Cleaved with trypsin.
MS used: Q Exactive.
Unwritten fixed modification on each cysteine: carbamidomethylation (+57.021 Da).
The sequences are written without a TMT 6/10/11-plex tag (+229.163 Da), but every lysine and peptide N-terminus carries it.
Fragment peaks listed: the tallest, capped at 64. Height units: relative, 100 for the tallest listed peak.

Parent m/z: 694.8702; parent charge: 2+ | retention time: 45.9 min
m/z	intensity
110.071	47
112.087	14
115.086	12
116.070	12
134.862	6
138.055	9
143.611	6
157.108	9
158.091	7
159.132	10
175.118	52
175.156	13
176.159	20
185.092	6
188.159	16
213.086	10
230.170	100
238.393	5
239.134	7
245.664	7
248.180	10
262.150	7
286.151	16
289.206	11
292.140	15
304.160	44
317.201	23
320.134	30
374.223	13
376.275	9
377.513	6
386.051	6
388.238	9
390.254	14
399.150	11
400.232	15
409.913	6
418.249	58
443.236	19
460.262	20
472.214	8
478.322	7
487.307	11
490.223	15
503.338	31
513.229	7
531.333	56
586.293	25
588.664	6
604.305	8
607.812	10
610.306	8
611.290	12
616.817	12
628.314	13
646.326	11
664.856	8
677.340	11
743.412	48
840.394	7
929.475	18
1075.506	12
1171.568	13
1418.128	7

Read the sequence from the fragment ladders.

The precursor, m/z 694.8702 with charge state 2+, has neutral mass 1387.726 Da.

Reading from the C-terminal end, the y series starts at water plus a proton (19.018):
y1 175.118: +156.100 = R
y2 304.160: +129.042 = E
y3 460.262: +156.102 = R
y? 646.326: +186.064 = a gap (could be W, or A + D, or E + G, in either order)
Beyond the last y ion, up to the whole peptide (MH+): 742.41 = residues not identified by this step

The b series goes from the N-terminus, and its starting value is a proton (1.007):
b1 317.201: +316.194 = S with the terminal +229.16
b2 418.249: +101.048 = T
b3 531.333: +113.084 = L/I
b5 743.412: +212.079 = a gap (could be D + P, in either order)
b? 929.475: +186.063 = a gap (could be W, or A + D, or E + G, in either order)
Going from the last b ion to the whole peptide (MH+ minus water): 441.25 = residues not identified by this step

Together the steps give STL[212.079][186.063]RER, with each open stretch written as its mass. Mass does not tell L from I, so L stands for either.

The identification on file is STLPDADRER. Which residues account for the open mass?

212.079 Da is PD, whose residues add up to 212.080.
186.063 Da is AD, whose residues add up to 186.064.
Calculated mass 1387.726 Da; observed 1387.726 Da.

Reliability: confident
Labelled peaks: [(230.170, "whole tag"), (418.249, "b2"), (531.333, "b3"), (175.118, "y1"), (743.412, "b5"), (304.160, "y2"), (503.338, "a3"), (317.201, "b1"), (460.262, "y3"), (443.236, "y3-NH3"), (929.475, "b7"), (286.151, "y2-H2O"), (390.254, "a2"), (112.087, "immonium R-NH3"), (628.314, "y5-H2O"), (399.150, "internal-PDAD"), (289.206, "a1"), (646.326, "y5"), (213.086, "internal-PD"), (607.812, "b9++"), (157.108, "y1-H2O"), (472.214, "internal-ADRE"), (840.394, "y7-H2O"), (158.091, "y1-NH3"), (185.092, "internal-PD-CO")]